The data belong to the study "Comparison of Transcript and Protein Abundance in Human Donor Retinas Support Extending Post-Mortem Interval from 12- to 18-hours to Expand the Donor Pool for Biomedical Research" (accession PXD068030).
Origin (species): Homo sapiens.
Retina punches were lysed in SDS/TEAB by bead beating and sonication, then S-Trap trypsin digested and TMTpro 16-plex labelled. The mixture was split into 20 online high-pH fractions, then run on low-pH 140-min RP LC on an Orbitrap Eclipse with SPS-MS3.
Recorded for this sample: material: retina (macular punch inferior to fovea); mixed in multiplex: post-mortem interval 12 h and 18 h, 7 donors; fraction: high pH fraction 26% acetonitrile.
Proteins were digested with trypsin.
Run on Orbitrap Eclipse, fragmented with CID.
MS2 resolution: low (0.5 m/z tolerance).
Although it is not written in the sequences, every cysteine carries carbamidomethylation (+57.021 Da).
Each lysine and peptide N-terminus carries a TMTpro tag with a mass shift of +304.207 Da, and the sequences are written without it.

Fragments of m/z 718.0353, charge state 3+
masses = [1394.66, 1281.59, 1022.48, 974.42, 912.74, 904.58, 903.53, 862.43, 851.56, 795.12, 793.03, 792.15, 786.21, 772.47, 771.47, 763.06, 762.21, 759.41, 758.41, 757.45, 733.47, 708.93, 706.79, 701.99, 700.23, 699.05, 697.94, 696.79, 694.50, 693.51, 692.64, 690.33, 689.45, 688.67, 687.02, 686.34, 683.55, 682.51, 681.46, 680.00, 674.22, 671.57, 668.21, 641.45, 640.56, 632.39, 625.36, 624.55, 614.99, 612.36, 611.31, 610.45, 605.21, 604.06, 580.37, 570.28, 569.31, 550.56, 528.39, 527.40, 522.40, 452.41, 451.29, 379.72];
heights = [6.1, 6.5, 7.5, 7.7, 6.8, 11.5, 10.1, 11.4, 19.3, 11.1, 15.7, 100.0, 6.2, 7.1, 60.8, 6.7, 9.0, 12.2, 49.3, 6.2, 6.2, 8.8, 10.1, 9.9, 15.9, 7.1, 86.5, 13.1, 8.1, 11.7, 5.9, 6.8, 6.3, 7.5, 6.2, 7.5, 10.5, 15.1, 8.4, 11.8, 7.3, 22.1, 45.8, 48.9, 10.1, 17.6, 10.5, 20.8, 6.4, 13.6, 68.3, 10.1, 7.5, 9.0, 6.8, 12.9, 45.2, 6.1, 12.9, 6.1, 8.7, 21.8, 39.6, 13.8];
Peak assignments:
y1: 451.29
y2: 611.31
y3: 758.41
y3++: 379.72
y6++: 522.40
b3: 632.39
b4: 733.47
b5: 862.43
b6: 1022.48
b9: 1281.59
b9++: 641.45
b10: 1394.66
b10++: 697.94
b11++: 771.47
b12++: 851.56
b8-H2O++: 604.06
y2 isotope: 612.36
y3 isotope: 759.41
Interpretation: VEVTECSDGLFCK
Probability: 0.99
Modifications: only the fixed ones; Theoretical neutral mass: 2151.0837 Da; Mass error: +0.2 ppm; Intensity explained: 44%; Protein's organism: Homo sapiens; Precursor neutral mass: 2151.084 Da; Order not fixed by the main ion series: V1-V3, D8-G9